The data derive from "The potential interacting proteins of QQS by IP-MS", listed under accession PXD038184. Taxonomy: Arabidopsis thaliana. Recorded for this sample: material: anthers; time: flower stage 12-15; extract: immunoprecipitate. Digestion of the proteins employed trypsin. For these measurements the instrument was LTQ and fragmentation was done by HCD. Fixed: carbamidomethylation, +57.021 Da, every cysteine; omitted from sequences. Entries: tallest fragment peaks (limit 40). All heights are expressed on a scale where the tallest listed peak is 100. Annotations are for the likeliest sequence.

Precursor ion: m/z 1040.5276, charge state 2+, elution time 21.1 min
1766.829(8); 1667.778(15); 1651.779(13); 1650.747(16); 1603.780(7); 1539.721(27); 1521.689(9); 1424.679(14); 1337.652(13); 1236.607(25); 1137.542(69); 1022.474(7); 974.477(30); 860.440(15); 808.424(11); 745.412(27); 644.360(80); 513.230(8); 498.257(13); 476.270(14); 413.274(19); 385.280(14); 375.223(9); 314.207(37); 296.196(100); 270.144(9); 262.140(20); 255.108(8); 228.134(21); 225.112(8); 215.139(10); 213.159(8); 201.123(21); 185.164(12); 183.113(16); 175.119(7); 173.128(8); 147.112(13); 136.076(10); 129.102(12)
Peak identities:
| m/z | ion |
|---|---|
| 129.102 | y1-18 |
| 136.076 | immonium Y |
| 147.112 | y1 |
| 173.128 | a2 |
| 183.113 | b2-18 |
| 185.164 | internal IV-28 |
| 201.123 | b2 |
| 213.159 | internal IV |
| 215.139 | internal TI |
| 228.134 | internal VQ |
| 262.140 | y2 |
| 270.144 | internal TPA |
| 296.196 | b3-18 |
| 314.207 | b3 |
| 375.223 | y3 |
| 385.280 | a4 |
| 413.274 | b4 |
| 476.270 | y4 |
| 498.257 | internal PATID |
| 644.360 | y6 |
| 745.412 | y7 |
| 860.440 | y8 |
| 974.477 | y9 |
| 1137.542 | y10 |
| 1236.607 | y11 |
| 1337.652 | y12 |
| 1424.679 | y13 |
| 1521.689 | y14-18 |
| 1539.721 | y14 |
| 1650.747 | y15-17 |
| 1667.778 | y15 |
| 1766.829 | y16 |
Proposed sequence: VTIVQS[Formyl]STVYNDTPATIDK 45% / VTIVQS[Formyl]STVYNDTPATLDK 45%
The sequence fits with Ile and with Leu.
Measured neutral mass: 2079.041 Da